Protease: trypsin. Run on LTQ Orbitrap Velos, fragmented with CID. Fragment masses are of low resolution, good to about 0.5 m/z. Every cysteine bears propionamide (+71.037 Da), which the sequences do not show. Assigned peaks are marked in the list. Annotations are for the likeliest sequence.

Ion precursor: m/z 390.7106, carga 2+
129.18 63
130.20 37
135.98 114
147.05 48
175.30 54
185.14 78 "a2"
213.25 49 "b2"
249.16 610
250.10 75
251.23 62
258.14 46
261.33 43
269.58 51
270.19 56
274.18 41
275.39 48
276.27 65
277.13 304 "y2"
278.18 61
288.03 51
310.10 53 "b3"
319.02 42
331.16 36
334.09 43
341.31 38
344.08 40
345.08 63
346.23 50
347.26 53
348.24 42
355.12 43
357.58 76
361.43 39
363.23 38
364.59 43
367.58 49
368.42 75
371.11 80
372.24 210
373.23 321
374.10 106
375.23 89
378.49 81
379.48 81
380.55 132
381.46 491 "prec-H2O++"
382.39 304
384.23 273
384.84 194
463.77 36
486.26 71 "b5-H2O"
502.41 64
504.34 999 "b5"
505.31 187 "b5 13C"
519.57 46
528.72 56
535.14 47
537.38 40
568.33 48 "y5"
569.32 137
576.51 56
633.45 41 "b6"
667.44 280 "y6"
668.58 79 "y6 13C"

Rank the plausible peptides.
- LVPPPEE | 0.95